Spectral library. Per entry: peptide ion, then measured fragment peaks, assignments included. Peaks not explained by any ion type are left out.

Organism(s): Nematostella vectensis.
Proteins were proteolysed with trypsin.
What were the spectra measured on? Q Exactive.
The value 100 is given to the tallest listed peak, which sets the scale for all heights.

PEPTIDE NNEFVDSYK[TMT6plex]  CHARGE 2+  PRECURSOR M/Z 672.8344
102.055 15 imm E
120.081 43 imm F
136.075 13 imm Y
201.097 9 a2
212.066 55 b2-NH3
216.097 6 NE-CO internal
229.092 97 b2
230.169 71 tag ion
244.092 14 NE internal
249.122 8 EF-CO internal
277.117 8 EF internal
340.124 6 b3-H2O
341.108 39 b3-NH3
358.134 71 b3
376.274 71 y1
391.160 8 NEF internal
488.175 7 b4-NH3
505.200 6 b4
539.337 36 y2
626.369 83 y3
723.385 12 y4-H2O
741.395 100 y4
840.463 57 y5
987.532 39 y6
1116.572 8 y7
Match probability: 99%